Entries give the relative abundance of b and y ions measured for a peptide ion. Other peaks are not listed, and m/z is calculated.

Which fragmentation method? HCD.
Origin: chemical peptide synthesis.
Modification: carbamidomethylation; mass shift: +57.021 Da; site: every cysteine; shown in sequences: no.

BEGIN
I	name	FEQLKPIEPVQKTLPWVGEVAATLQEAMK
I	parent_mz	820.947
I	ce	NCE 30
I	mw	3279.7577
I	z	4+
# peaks
[147.113, 210] y1,
[277.118, 128] b2,
[278.153, 137] y2,
[349.190, 136] y3,
[405.177, 290] b3,
[410.715, 44] y7^2+,
[446.234, 38] y8^2+,
[478.233, 241] y4,
[493.271, 96] b8^2+,
[518.261, 245] b4,
[531.287, 49] y10^2+,
[541.798, 122] b9^2+,
[583.670, 52] b15^3+,
[591.332, 102] b10^2+,
[606.292, 410] y5,
[645.696, 103] b16^3+,
[646.356, 212] b5,
[655.361, 87] b11^2+,
[678.719, 90] b17^3+,
[697.726, 148] b18^3+,
[719.376, 384] y6,
[740.740, 229] b19^3+,
[773.763, 73] b20^3+,
[797.442, 92] b21^3+,
[815.419, 129] y15^2+,
[820.423, 816] y7,
[821.121, 442] b22^3+,
[826.475, 295] b14^2+,
[856.493, 107] b7,
[875.001, 49] b15^2+,
[891.460, 999] y8,
[959.537, 100] y26^3+,
[962.498, 979] y9,
[968.041, 554] b16^2+,
[985.535, 428] b8,
[986.532, 239] y18^2+,
[1017.575, 274] b17^2+,
[1046.085, 199] b18^2+,
[1061.566, 257] y10,
[1110.607, 620] b19^2+,
[1160.141, 71] b20^2+,
[1181.656, 79] b10,
[1247.630, 181] y12,
[1309.715, 62] b11
END

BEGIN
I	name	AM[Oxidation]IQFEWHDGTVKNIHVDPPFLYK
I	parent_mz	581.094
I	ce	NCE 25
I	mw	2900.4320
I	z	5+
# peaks
[147.113, 88] y1,
[219.080, 346] b2,
[310.176, 46] y2,
[332.164, 78] b3,
[382.721, 269] y6^2+,
[423.260, 45] y3,
[440.234, 22] y7^2+,
[460.222, 64] b4,
[558.298, 27] y9^2+,
[576.654, 41] y15^3+,
[607.291, 46] b5,
[614.996, 29] y16^3+,
[641.977, 43] b16^3+,
[660.683, 123] y17^3+,
[667.381, 103] y5,
[671.861, 999] y11^2+,
[713.342, 105] b18^3+,
[722.709, 195] y18^3+,
[735.909, 33] y12^2+,
[736.333, 37] b6,
[745.693, 48] b19^3+,
[764.434, 584] y6,
[765.723, 75] y19^3+,
[814.746, 447] y20^3+,
[857.432, 78] y21^3+,
[879.461, 95] y7
END

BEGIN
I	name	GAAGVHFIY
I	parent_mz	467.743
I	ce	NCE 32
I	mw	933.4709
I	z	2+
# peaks
[129.066, 816] b2,
[182.081, 999] y1,
[200.103, 114] b3,
[247.130, 7] b6^2+,
[295.165, 83] y2,
[320.664, 7] b7^2+,
[356.193, 25] b5,
[403.713, 14] y7^2+,
[442.234, 100] y3,
[493.252, 238] b6,
[579.293, 167] y4,
[640.320, 391] b7,
[678.361, 21] y5,
[735.382, 118] y6,
[753.404, 126] b8,
[806.420, 157] y7
END

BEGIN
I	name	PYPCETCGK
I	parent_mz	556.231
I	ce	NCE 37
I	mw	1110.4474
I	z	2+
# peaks
[147.113, 45] y1,
[204.134, 106] y2,
[261.123, 193] b2,
[364.165, 274] y3,
[377.647, 27] y6^2+,
[426.173, 559] y7^2+,
[465.213, 320] y4,
[507.705, 26] y8^2+,
[594.255, 239] y5,
[754.286, 488] y6,
[851.339, 999] y7,
[1014.402, 56] y8
END

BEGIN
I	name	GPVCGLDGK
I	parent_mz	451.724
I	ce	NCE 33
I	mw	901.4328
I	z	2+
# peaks
[147.113, 80] y1,
[155.081, 999] b2,
[204.134, 516] y2,
[254.150, 184] b3,
[319.161, 295] y3,
[325.152, 13] y6^2+,
[374.687, 15] y7^2+,
[414.181, 38] b4,
[423.213, 247] y8^2+,
[432.245, 66] y4,
[489.267, 422] y5,
[584.286, 13] b6,
[649.297, 911] y6,
[699.313, 22] b7,
[748.366, 486] y7,
[845.419, 3] y8
END

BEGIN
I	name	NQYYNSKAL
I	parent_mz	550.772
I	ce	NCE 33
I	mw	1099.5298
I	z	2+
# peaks
[132.102, 252] y1,
[203.139, 221] y2,
[243.109, 999] b2,
[331.234, 262] y3,
[348.190, 21] y6^2+,
[406.172, 335] b3,
[418.266, 277] y4,
[532.309, 375] y5,
[569.235, 36] b4,
[695.372, 552] y6,
[770.310, 21] b6,
[858.436, 469] y7,
[969.442, 72] b8
END

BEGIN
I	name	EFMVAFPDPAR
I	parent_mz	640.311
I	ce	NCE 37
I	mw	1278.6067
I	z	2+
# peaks
[175.119, 136] y1,
[246.156, 6] y2,
[277.118, 356] b2,
[278.148, 18] y5^2+,
[343.209, 999] y3,
[351.682, 8] y6^2+,
[408.159, 72] b3,
[458.236, 19] y4,
[502.255, 3] y9^2+,
[507.227, 8] b4,
[555.289, 209] y5,
[578.264, 2] b5,
[702.357, 161] y6,
[773.394, 326] y7,
[872.462, 137] y8,
[1003.503, 73] y9
END